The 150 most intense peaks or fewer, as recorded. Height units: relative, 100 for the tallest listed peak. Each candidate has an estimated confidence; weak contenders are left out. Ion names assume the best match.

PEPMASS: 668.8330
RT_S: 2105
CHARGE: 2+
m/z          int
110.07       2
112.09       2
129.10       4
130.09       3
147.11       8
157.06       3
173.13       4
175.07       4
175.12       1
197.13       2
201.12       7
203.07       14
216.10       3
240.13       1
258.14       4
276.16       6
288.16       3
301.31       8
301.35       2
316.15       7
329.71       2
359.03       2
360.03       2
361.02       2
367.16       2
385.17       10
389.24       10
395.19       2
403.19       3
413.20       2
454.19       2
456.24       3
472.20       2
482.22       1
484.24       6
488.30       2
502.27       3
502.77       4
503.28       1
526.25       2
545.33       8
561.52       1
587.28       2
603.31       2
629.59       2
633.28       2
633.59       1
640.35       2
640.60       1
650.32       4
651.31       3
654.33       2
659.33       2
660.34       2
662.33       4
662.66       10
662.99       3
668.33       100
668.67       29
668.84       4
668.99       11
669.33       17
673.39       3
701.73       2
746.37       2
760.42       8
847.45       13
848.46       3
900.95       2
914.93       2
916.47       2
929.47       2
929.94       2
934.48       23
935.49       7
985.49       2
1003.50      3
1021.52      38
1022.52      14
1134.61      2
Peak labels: y1-18 (129.10) | y1-17 (130.09) | y1 (147.11) | int(IS-28) (173.13) | a2 (175.07) | int(IS) (201.12) | b2 (203.07) | int(SQ) (216.10) | y2-18 (258.14) | y2 (276.16) | a3 (288.16) | b3 (316.15) | b4-18 (385.17) | y3 (389.24) | b4 (403.19) | b5-18 (472.20) | y4 (488.30) | y5 (545.33) | p(2+) (668.84) | y6 (673.39) | y7 (760.42) | y8 (847.45) | y8 M+1 (848.46) | y9-18 (916.47) | y9 (934.48) | y9 M+1 (935.49) | y10-18 (1003.50) | y10 (1021.52) | y10 M+1 (1022.52) | y11 (1134.61)
Rank 1: SDISSSSQGVIEK
Chance of being right: 99%
Modifications: none
Error: -0.3 ppm
Explained intensity: 45%
Bond coverage: 11 of 12
Source protein: Nuclear receptor coactivator 1 (Ncoa1, P70365)
Protein's organism: Mus musculus
Residues the ladder does not order: S1-D2

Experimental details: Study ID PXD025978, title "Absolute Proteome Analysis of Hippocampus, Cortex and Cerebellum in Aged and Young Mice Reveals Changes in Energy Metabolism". Organism: Mus musculus. The sample: strain: C57BL/10J; extract: SDS lysate, MED FASP LysC and trypsin digest. Protease: trypsin. Instrument used: Q Exactive HF. Fragmentation used: HCD.